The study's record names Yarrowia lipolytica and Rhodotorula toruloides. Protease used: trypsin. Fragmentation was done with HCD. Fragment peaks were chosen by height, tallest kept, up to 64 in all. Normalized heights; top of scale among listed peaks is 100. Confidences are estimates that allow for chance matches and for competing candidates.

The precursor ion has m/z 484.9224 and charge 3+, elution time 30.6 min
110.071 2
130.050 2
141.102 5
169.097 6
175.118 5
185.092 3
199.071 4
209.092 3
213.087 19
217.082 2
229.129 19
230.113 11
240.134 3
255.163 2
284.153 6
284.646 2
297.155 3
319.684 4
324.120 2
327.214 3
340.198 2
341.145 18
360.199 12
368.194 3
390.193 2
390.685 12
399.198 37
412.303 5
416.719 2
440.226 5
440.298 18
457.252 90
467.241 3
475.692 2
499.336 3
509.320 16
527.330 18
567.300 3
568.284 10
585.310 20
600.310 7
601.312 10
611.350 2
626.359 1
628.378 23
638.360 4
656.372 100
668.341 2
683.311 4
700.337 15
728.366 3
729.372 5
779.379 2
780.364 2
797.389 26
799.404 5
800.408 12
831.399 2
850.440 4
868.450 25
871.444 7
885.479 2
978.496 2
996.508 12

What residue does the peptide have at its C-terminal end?
The residue is arginine (R).

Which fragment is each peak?
175.118: y1 +R
360.199: y3 +GQ
457.252: y4 +P
229.129: y4^2
585.310: y5 +Q
700.337: y6 +D
797.389: y7 +P
399.198: y7^2
327.214: b3 +RLG
440.298: b4 +L
527.330: b5 +S
656.372: b6 +E
868.450: b8 +PD
996.508: b9 +Q
440.226: y4-NH3
568.284: y5-NH3
284.646: y5-NH3^2
683.311: y6-NH3
779.379: y7-H2O
780.364: y7-NH3
390.193: y7-H2O^2
390.685: y7-NH3^2
509.320: b5-H2O
255.163: b5-H2O^2
638.360: b6-H2O
319.684: b6-H2O^2
850.440: b8-H2O
978.496: b9-H2O
412.303: a4
499.336: a5
628.378: a6
185.092: int(PD-CO)
199.071: int(SE-H2O)
213.087: int(PD)
217.082: int(SE)
341.145: int(PDQ)

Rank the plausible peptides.
RLGLSEPDQPGQR - 99%